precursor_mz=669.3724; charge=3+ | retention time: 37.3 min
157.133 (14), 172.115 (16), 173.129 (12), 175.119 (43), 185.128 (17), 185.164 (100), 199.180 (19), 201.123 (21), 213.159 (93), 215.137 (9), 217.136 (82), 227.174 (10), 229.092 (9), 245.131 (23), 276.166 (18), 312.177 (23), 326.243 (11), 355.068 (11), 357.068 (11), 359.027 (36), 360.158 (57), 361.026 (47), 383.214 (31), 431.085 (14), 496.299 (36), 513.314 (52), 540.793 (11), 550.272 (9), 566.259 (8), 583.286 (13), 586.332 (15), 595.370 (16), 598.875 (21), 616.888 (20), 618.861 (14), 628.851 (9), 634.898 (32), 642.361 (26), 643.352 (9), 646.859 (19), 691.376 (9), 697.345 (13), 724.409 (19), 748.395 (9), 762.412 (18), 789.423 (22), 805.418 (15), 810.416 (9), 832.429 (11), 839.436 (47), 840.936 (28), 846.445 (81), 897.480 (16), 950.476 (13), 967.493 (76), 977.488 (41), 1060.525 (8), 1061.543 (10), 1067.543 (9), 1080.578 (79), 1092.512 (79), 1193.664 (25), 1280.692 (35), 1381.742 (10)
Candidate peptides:
1. VLIANNTSIIQDEVLAHR, probability 0.99
Chemical formula: C87H148N26O28
Calculated monoisotopic mass: 2005.0956 Da
Observed mass: 2005.095 Da
Explained peaks:
157.133 int IA-CO
173.129 int SI-CO
175.119 y1
185.128 int IA
185.164 a2
199.180 int LI-CO
201.123 int SI
213.159 b2
227.174 int LI
229.092 int NN
312.177 y2
326.243 b3
383.214 y3
496.299 y4
540.793 y9++
595.370 y5
691.376 y12++
724.409 y6
748.395 y13++
805.418 y14++
832.429 y15-NH3++
839.436 y7
840.936 y15++
897.480 y16++
950.476 y8-NH3
967.493 y8
1080.578 y9
1193.664 y10
1280.692 y11
1381.742 y12

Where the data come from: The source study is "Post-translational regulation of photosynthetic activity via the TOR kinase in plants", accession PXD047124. Source organism: Nicotiana benthamiana. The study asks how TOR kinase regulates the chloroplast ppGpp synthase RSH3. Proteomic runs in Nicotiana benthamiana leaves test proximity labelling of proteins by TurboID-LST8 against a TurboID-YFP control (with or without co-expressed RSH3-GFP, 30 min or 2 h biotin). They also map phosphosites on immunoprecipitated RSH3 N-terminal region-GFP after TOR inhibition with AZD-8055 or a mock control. Sample conditions: material: leaf; treatment: AZD-8055 (TOR inhibitor); dose: 10 µM. Enzymatic digestion was performed using trypsin. Acquired on Q Exactive with HCD.